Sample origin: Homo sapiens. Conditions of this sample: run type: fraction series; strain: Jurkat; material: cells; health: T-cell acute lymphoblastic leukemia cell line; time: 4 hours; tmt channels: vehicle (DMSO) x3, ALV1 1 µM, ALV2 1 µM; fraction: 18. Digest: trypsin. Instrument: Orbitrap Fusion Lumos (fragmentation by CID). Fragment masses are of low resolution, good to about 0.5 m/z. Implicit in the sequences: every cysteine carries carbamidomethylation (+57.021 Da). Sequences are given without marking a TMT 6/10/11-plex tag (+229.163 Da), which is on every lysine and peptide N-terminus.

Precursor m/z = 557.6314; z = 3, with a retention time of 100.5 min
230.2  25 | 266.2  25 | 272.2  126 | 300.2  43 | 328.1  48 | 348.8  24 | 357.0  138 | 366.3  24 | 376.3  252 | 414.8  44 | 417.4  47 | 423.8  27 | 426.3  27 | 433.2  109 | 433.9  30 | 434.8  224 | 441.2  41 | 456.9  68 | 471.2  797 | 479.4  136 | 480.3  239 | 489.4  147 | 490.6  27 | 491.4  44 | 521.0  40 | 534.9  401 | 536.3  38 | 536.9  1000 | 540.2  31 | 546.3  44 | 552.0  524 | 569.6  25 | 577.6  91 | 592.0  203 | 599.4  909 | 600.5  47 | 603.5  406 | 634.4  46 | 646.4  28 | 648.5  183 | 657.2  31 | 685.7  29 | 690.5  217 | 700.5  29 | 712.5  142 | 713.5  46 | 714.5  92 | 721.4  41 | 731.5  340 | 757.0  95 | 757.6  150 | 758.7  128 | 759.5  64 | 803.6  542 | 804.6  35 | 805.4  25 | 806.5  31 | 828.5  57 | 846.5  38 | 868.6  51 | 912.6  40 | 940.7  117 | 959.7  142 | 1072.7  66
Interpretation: AEDTISILPDDPR
Confidence: very high, 99%
Modified residues: only the fixed ones
Precursor mass error: -0.1 ppm
Matched intensity: 43%
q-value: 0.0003
Species: Homo sapiens
Precursor neutral mass: 1669.872 Da
Ion assignments: 272.2 y2 | 357.0 y6 2+ | 456.9 y8 2+ | 480.3 b7 2+ | 536.9 b8 2+ | 552.0 prec-H2O 3+ | 599.4 y5 | 600.5 y5 isotope | 646.4 b4 | 700.5 b11 2+ | 712.5 y6 | 713.5 y6 isotope | 731.5 a5 | 828.5 b6-H2O | 846.5 b6 | 912.6 y8 | 959.7 b7 | 1072.7 b8